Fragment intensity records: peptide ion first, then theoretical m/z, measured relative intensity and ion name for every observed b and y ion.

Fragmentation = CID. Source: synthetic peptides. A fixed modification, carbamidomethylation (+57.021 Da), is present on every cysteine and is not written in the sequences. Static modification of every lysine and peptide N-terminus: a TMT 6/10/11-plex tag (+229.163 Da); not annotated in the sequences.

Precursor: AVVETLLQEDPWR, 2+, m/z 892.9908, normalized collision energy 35
(301.21,90) [b1]
(361.20,10) [y2]
(400.28,140) [b2]
(458.25,1000) [y3]
(499.34,100) [b3]
(573.28,80) [y4]
(628.39,150) [b4]
(702.32,30) [y5]
(729.43,110) [b5]
(830.38,60) [y6]
(842.52,170) [b6]
(943.46,90) [y7]
(955.60,180) [b7]
(1056.55,50) [y8]
(1083.66,100) [b8]
(1157.59,110) [y9]
(1212.70,110) [b9]
(1286.64,100) [y10]
(1327.73,870) [b10]
(1385.71,130) [y11]
(1484.77,80) [y12]
(1610.86,10) [b12]

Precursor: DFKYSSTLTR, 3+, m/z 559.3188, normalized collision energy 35
(175.12,160) [y1]
(276.17,30) [y2]
(345.20,420) [b1]
(389.25,30) [y3]
(414.22,10) [y7++]
(425.27,300) [b3++]
(490.30,60) [y4]
(492.27,170) [b2]
(506.80,170) [b4++]
(577.33,110) [y5]
(592.85,170) [y8++]
(593.83,220) [b6++]
(644.35,780) [b7++]
(664.36,220) [y6]
(666.38,1000) [y9++]
(700.89,550) [b8++]
(751.42,920) [b9++]
(827.43,140) [y7]
(1012.59,10) [b4]

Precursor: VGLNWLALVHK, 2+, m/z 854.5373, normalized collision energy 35
(329.24,140) [b1]
(376.28,460) [y1]
(386.26,120) [b2]
(499.34,200) [b3]
(513.33,1000) [y2]
(612.40,420) [y3]
(613.39,470) [b4]
(661.91,30) [y9++]
(666.90,10) [b10++]
(690.42,70) [y10++]
(725.49,260) [y4]
(796.52,620) [y5]
(799.47,330) [b5]
(909.61,260) [y6]
(912.55,540) [b6]
(983.59,510) [b7]
(1095.69,270) [y7]
(1096.67,710) [b8]
(1195.74,770) [b9]
(1209.73,220) [y8]
(1322.81,80) [y9]
(1332.80,470) [b10]
(1379.84,260) [y10]

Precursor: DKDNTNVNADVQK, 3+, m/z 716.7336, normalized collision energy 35
(302.21,10) [y3++]
(345.20,120) [b1]
(351.73,20) [b2++]
(359.72,20) [y4++]
(376.28,240) [y1]
(409.24,650) [b3++]
(452.26,10) [y6++]
(466.27,120) [b4++]
(504.33,460) [y2]
(516.79,100) [b5++]
(573.81,560) [b6++]
(603.40,740) [y3]
(609.34,280) [y9++]
(623.35,480) [b7++]
(666.36,50) [y10++]
(680.37,1000) [b8++]
(702.46,210) [b2]
(718.43,10) [y4]
(773.40,930) [b10++]
(789.47,270) [y5]
(817.48,90) [b3]
(822.93,400) [b11++]
(886.96,170) [b12++]
(902.50,180) [y12++]
(903.51,460) [y6]
(931.52,30) [b4]
(1002.58,100) [y7]
(1032.57,10) [b5]
(1116.62,50) [y8]
(1146.62,50) [b6]
(1217.67,20) [y9]
(1245.68,50) [b7]
(1331.71,140) [y10]
(1545.79,10) [b10]

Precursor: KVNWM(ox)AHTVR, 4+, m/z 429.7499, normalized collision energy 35
(175.12,143) [y1]
(256.65,428) [y4++]
(274.19,143) [y2]
(292.17,143) [y5++]
(375.24,1000) [y3]
(400.77,857) [b3++]
(447.92,143) [b7+++]
(481.60,143) [b8+++]
(493.81,1000) [b4++]
(512.29,714) [y4]
(514.63,428) [b9+++]
(565.28,286) [y9++]
(567.33,714) [b5++]
(583.33,571) [y5]
(602.85,428) [b6++]